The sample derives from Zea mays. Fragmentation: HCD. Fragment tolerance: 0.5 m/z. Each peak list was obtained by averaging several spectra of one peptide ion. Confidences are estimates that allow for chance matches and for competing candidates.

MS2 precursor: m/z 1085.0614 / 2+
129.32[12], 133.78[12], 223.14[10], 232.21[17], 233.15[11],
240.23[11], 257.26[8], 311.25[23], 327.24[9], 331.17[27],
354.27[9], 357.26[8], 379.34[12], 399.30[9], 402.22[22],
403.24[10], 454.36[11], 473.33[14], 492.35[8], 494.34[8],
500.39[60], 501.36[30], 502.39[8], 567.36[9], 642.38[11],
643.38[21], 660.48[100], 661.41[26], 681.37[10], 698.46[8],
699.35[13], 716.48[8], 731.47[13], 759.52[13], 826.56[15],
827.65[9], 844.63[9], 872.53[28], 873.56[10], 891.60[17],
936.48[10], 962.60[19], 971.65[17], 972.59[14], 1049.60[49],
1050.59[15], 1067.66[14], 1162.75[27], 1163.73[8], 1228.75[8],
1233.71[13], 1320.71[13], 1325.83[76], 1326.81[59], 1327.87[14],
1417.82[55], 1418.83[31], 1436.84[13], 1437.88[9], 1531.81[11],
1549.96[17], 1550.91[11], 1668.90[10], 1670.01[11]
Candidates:
- GLC(cam)AVSQQPGSIVLVC(cam)PGAQK, probability 99%
Formula: C92H157N27O29S2
Interpreted peaks: 257.26 [y2-H2O] | 331.17 [b3] | 402.22 [b4] | 473.33 [a5] | 500.39 [y5] | 642.38 [y6-H2O] | 643.38 [y6-NH3] | 660.48 [y6] | 661.41 [y6 13C] | 698.46 [b7-H2O] | 699.35 [b7-NH3] | 716.48 [b7] | 759.52 [y7] | 826.56 [b8-H2O] | 827.65 [b8-H2O 13C] | 844.63 [b8] | 872.53 [y8] | 873.56 [y8 13C] | 971.65 [y9] | 1067.66 [y10-NH3 or b11-H2O] | 1228.75 [y12] | 1325.83 [y13] | 1326.81 [y13 13C] | 1436.84 [y14-NH3] | 1437.88 [y14-NH3 13C] | 1668.90 [y16] | 1670.01 [b16]